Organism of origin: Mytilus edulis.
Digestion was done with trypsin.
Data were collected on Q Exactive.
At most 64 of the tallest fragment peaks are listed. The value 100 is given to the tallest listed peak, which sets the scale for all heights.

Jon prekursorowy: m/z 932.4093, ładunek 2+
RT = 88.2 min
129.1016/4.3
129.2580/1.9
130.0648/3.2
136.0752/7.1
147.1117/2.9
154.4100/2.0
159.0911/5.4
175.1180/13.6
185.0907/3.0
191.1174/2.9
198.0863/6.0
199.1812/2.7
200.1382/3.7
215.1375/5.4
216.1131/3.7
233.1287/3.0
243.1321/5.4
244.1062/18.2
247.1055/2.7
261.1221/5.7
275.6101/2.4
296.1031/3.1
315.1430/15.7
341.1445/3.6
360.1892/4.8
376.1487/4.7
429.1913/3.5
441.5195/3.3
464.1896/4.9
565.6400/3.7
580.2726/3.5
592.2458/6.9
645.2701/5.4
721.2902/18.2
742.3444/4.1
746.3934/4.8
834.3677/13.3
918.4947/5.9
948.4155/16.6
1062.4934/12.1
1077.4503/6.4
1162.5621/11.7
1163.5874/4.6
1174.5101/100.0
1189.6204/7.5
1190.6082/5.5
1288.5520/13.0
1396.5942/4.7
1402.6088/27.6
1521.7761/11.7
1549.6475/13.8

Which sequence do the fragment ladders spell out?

Charge 2+ and m/z 932.4093 put the neutral mass of the precursor at 1862.804 Da.

Reading from the C-terminal end, the y series starts at water plus a proton (19.018):
y1 175.1180: +156.1002 = R
y3 464.1896: +289.0716 = tentatively C(+57.02) + E, order unknown
y4 592.2458: +128.0562 = Q
y5 721.2902: +129.0444 = E
y6 834.3677: +113.0775 = L/I
y7 948.4155: +114.0478 = N
y8 1077.4503: +129.0348 = E
y9 1174.5101: +97.0598 = P
y10 1288.5520: +114.0419 = N
y12 1549.6475: +261.0955 = tentatively C(+57.02) + T, or F + N, or M(+15.99) + N, order unknown
Mass difference, last y ion to MH+: 314.16 = tentatively K + W, order unknown

b ions: N-terminus first, starting mass one proton (1.007):
b2 244.1062: +243.0989 = tentatively D + Q, or E + N, or G + W, order unknown
b3 315.1430: +71.0368 = A

Together the steps give [243.0989 Da]A[261.0955 Da]NPENLEQ[289.0716 Da]R, with each open stretch written as its mass. Each L may be isoleucine.

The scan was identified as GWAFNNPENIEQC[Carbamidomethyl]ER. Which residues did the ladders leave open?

The gap of 243.0989 is GW, calculated 243.101.
The gap of 261.0955 is FN, calculated 261.111.
The gap of 289.0716 is C[Carbamidomethyl]E, calculated 289.073.
Its calculated mass is 1862.801 Da, and the precursor gives 1862.804.

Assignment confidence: 0.99
Assignments: 159.0911 immonium W; 175.1180 y1; 215.1375 internal IE-CO; 216.1131 a2; 243.1321 internal IE; 244.1062 b2; 315.1430 b3; 341.1445 internal NPE; 464.1896 y3; 592.2458 y4; 721.2902 y5; 834.3677 y6; 948.4155 y7; 1077.4503 y8; 1174.5101 y9; 1288.5520 y10; 1549.6475 y12